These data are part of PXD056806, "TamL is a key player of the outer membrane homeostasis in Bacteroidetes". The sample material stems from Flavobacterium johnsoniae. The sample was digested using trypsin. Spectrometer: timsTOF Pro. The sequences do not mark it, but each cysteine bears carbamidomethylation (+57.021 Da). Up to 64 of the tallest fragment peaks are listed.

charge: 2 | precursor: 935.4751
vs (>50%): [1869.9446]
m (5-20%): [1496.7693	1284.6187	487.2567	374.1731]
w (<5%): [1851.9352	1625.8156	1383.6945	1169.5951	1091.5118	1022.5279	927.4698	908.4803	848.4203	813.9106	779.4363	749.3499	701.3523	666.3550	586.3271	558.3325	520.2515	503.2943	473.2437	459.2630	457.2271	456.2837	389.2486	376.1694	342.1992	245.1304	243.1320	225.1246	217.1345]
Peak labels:
389.2486	y4
503.2943	y5
666.3550	y6
779.4363	y7
908.4803	y8
1022.5279	y9
1169.5951	y10
1284.6187	y11
1383.6945	y12
1496.7693	y13
1625.8156	y14
245.1304	b2
374.1731	b3
487.2567	b4
586.3271	b5
701.3523	b6
848.4203	b7
1091.5118	b9
217.1345	a2
459.2630	a4
558.3325	a5
1869.9446	p
225.1246	int IE-18
243.1320	int IE
342.1992	int ELV
457.2271	int ELVD
Best match: MIELVDFNELYNGGKK
Match probability: 99%
Other contenders: -
Precursor error: +0.8 ppm
Share of listed intensity explained: 92%
Cleavages seen: 11 of 15
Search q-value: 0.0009
Organism: Flavobacterium johnsoniae
Cleavage: one end was not made by the enzyme
Order taken from the database: M1-I2, G13-K16